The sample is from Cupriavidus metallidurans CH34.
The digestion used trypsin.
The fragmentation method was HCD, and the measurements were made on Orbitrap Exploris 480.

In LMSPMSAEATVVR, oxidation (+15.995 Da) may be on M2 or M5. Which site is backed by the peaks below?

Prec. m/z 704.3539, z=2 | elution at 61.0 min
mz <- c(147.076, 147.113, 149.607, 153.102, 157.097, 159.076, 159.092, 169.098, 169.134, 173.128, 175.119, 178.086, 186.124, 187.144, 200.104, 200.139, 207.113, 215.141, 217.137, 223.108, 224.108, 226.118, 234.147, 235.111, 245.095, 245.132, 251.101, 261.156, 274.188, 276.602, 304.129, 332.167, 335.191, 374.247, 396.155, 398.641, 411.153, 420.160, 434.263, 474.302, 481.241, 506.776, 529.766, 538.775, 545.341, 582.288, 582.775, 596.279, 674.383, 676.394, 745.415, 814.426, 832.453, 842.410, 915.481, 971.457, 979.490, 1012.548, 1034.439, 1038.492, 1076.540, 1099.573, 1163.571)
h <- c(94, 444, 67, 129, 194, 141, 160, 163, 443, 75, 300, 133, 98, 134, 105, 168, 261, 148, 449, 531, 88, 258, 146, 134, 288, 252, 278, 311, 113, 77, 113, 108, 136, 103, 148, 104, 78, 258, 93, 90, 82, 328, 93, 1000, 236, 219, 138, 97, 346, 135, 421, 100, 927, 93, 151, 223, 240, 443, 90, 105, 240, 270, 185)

Assigned site M5: LMSPM(ox)SAEATVVR. M5 fits b2 at 245.132, y10^2+ at 538.775 and y9 at 979.490; the alternative, M2, fails to.

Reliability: very strong
Interpreted peaks: y1 at 175.119, y2 at 274.188, y4 at 474.302, y5 at 545.341, y6 at 674.383, y7 at 745.415, y8 at 832.453, y9 at 979.490, y10 at 1076.540, y10^2+ at 538.775, y11 at 1163.571, y11^2+ at 582.288, b2 at 245.132, b3 at 332.167, y9-H2O^2+ at 481.241, y10-CH4SO at 1012.548, y10-CH4SO^2+ at 506.776, y10-H2O^2+ at 529.766, y11-CH4SO at 1099.573, a2 at 217.137